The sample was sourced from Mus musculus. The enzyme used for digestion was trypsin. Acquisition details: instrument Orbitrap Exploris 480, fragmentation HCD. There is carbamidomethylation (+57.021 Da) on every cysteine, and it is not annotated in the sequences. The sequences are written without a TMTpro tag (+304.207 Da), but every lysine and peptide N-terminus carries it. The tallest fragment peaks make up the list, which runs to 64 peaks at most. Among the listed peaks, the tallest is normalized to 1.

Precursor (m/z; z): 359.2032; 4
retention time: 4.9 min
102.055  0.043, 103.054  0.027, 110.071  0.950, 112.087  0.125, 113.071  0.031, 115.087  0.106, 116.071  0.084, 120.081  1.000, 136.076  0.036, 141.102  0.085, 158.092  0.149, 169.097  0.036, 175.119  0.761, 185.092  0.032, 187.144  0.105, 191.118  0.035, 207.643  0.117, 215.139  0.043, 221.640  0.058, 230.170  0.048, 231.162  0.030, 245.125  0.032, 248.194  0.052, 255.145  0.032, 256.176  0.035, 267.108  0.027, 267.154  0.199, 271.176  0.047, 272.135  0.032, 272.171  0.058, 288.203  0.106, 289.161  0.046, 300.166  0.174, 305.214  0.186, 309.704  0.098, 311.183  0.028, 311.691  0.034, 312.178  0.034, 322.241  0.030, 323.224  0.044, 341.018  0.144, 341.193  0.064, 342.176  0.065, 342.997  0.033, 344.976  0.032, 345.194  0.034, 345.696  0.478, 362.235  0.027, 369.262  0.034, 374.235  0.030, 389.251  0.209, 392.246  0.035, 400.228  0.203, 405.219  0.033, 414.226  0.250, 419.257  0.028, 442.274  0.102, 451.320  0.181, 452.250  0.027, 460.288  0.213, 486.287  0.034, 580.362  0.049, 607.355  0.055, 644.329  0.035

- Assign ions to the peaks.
  m/z 110.071: immonium H
m/z 112.087: immonium R-NH3
m/z 120.081: immonium F
m/z 158.092: y1-NH3
m/z 175.119: y1
m/z 187.144: internal-TI-CO
m/z 215.139: internal-TI
m/z 221.640: y4-H2O^2
m/z 271.176: y2-NH3
m/z 272.135: internal-RD
m/z 288.203: y2
m/z 305.214: tag ion
m/z 345.696: b3^2
m/z 389.251: y3
m/z 405.219: b4-H2O^2
m/z 414.226: b4^2
m/z 419.257: b1
m/z 442.274: y4-H2O
m/z 460.288: y4
m/z 607.355: y5

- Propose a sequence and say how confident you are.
  NRDHFATIR (near certain, 99%)

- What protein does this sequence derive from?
  Serine/threonine-protein kinase TAO2 (Taok2, Q6ZQ29), residues 469 to 477.

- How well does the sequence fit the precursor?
  Using the theoretical m/z of 359.2038, one obtains an error of -1.6 ppm.